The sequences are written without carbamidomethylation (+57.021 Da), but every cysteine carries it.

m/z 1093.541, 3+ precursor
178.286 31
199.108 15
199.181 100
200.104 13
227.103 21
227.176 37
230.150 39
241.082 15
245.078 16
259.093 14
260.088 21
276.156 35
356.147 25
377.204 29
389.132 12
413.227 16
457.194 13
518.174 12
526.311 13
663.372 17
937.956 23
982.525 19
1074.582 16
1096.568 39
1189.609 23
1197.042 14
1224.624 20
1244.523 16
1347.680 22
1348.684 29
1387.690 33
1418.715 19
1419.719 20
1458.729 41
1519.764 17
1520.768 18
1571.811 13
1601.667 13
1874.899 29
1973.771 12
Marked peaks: 413.227 -> y3 +HTR, 526.311 -> y4 +L, 663.372 -> y5 +H, 982.525 -> y8 +GYV, 1096.568 -> y9 +N, 1224.624 -> y10 +Q, 1387.690 -> y11 +Y, 1458.729 -> y12 +A, 1571.811 -> y13 +L, 200.104 -> b3 +AGA
Peptide candidates:
1) AGAVGEGM[Oxidation]VFKNTDEALLAYQNGYVHLHTR picked at isotope +1 (0.70)
2) AGAVGEGM[Oxidation]VFKN[Deamidated]TDEALLAYQNGYVHLHTR (0.20)
Deamidation and a 13C precursor both add about 1 Da.

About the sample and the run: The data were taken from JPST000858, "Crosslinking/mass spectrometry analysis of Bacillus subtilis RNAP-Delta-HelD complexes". Conditions of this sample: organism: Bacillus subtilis; material: purified RNA polymerase complex; genotype: RNAP from helD and rpoE (delta) deletion strain; treatment: none (RNAP alone); extract: unfractionated digest (10%). Proteolytic enzyme: trypsin. Instrument: Orbitrap Fusion Lumos.